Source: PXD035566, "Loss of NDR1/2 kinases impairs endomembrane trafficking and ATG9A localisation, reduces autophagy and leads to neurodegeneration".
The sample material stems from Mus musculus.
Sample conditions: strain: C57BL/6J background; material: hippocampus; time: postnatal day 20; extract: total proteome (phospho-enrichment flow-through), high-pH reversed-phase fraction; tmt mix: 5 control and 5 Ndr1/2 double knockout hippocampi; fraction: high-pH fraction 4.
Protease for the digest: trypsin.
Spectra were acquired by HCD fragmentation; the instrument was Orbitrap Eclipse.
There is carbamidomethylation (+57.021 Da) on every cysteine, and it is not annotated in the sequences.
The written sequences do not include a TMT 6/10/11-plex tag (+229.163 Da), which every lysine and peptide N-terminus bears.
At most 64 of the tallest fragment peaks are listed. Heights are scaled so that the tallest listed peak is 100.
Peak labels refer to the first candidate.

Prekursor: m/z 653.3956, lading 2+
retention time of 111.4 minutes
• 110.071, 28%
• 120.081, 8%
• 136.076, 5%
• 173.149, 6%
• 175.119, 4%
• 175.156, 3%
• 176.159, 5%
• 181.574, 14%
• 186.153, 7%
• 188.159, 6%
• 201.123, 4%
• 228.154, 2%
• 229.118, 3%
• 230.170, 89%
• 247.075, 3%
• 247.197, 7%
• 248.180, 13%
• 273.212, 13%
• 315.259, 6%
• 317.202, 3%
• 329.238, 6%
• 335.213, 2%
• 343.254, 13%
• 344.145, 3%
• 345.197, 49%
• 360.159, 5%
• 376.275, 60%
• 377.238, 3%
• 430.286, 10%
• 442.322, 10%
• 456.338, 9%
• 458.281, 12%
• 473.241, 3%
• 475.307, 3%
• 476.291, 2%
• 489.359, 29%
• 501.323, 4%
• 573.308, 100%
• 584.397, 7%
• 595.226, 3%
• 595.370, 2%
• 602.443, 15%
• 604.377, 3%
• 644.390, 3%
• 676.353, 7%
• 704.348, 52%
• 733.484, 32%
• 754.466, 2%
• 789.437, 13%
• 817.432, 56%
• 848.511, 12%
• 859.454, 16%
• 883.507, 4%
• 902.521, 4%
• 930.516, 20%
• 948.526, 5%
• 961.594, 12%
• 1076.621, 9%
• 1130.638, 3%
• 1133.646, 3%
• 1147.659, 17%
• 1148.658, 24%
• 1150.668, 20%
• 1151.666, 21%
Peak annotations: {"376.275": "y1 +K", "489.359": "y2 +I", "602.443": "y3 +L", "733.484": "y4 +M", "848.511": "y5 +D", "961.594": "y6 +L", "345.197": "b1 +D", "458.281": "b2 +L", "573.308": "b3 +D", "704.348": "b4 +M", "817.432": "b5 +L", "930.516": "b6 +I", "317.202": "a1", "430.286": "a2", "676.353": "a4", "789.437": "a5", "902.521": "a6", "644.390": "precursor-H2O++", "201.123": "internal LD-CO", "229.118": "internal LD", "247.075": "internal DM", "360.159": "internal LDM", "473.241": "internal LDML", "230.170": "intact tag"}
Interpretation: DLDMLIK (prob. 99%)
Calculated monoisotopic mass: 1304.7780 Da; Backbone bonds with an ion: 6 of 6; Source protein: Nucleobindin-2 (Nucb2, P81117); Position in protein: 154-160; Organism: Mus musculus; Observed mass: 1304.777 Da; Order taken from the database: none